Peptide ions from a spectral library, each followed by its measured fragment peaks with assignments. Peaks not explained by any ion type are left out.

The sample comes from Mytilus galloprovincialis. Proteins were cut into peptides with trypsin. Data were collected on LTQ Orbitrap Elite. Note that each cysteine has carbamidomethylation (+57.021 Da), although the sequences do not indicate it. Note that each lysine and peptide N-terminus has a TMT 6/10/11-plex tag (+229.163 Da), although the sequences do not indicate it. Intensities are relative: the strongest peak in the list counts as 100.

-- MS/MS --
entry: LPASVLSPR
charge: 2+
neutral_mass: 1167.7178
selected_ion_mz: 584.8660
Ion m/z	abundance	Ion
175.119	7	y1
230.170	100	cleaved tag
255.146	16	y2-17
256.129	6	int. PAS
272.173	6	y2
300.192	3	int. SVL
315.260	27	a1
342.178	6	y3-17
343.254	33	b1
355.197	8	int. PASV
359.205	4	y3
511.343	4	b3
580.366	4	b4-18
598.377	15	b4
658.389	5	y6
697.446	17	b5
729.424	5	y7
810.528	8	b6
826.478	75	y8
897.563	4	b7
1168.723	19	parent
Confidence in the match: 99%

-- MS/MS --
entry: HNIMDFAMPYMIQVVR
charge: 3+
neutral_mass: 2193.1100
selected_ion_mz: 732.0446
Ion m/z	abundance	Ion
110.071	16	H immonium
120.081	58	F immonium
136.076	15	Y immonium
175.119	25	y1
230.170	78	cleaved tag
297.681	25	b3^2
367.228	36	b1
392.164	36	int. MPY
420.716	19	b5^2
481.271	73	b2
594.355	29	b3
745.436	34	y6
840.423	94	b5
908.494	20	y7
987.489	37	b6
1005.556	100	y8
1058.524	15	b7
Confidence in the match: 99%

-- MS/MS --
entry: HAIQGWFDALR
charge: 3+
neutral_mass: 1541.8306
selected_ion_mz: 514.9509
Ion m/z	abundance	Ion
101.069	15	Q immonium
110.071	6	H immonium
120.080	39	F immonium
158.092	12	y1-17
159.092	60	W immonium
175.119	38	y1
184.118	10	b1^2
216.113	7	int. GW-28
219.636	4	b2^2
230.170	48	cleaved tag
235.107	4	int. FD-28
244.108	11	int. GW
263.102	15	int. FD
271.176	15	y2-17
288.203	7	y2
334.139	10	int. FDA
339.234	17	a1
342.213	5	y3-17
359.240	43	y3
367.229	100	b1
410.271	13	a2
438.266	96	b2
457.240	5	y4-17
474.267	30	y4
523.356	7	a3
551.349	31	b3
621.334	37	y5
679.410	7	b4
736.426	6	b5
807.416	8	y6
864.433	26	y7
975.470	11	y8-17
992.488	7	y8
Confidence in the match: 99%

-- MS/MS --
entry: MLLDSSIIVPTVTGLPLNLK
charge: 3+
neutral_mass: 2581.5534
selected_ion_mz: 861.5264
Ion m/z	abundance	Ion
171.113	7	int. GL
181.097	18	int. PT-18
183.149	11	int. LP-28
199.108	9	int. PT
201.124	4	int. SI
211.144	4	int. LP
230.170	26	cleaved tag
280.166	10	int. VPT-18
298.176	6	int. VPT
325.187	11	int. PLN
333.217	6	a1
361.211	15	b1
376.275	19	y1
399.225	5	int. PTVT
474.295	19	b2
489.361	12	y2
587.378	18	b3
603.402	25	y3
702.405	42	b4
716.485	11	y4
771.429	6	b5-18
789.437	29	b5
796.513	4	y5-17
813.539	82	y5
848.470	5	a6
858.458	52	b6-18
876.470	100	b6
961.558	16	a7
971.539	16	b7-18
989.554	57	b7
1084.682	6	y8
1102.636	55	b8
1201.703	10	b9
1381.848	8	y11
Confidence in the match: 99%

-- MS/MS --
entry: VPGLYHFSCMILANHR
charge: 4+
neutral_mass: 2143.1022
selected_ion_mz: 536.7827
Ion m/z	abundance	Ion
104.053	12	M immonium
110.071	71	H immonium
120.081	8	F immonium
133.043	9	C(cam) immonium
136.076	19	Y immonium
175.119	26	y1
230.170	20	cleaved tag
252.109	6	int. NH
257.140	5	int. HF-28
285.135	6	int. HF
295.151	11	y2-17
301.130	4	int. YH
301.244	12	a1
312.178	9	y2
323.146	4	int. ANH
329.239	32	b1
409.194	7	y3-17
426.221	15	y3
480.231	8	y4-17
483.313	15	b3
497.258	43	y4
568.402	10	a4
593.315	7	y5-17
596.397	37	b4
610.342	52	y5
723.422	9	y6
731.467	10	a5
759.460	100	b5
868.519	8	a6
896.522	56	b6
1015.594	3	a7
1043.583	18	b7
1102.623	5	a8
1112.607	20	b8-18
1130.619	29	b8
1262.653	14	a9
1272.638	6	b9-18
1290.648	11	b9
Confidence in the match: 99%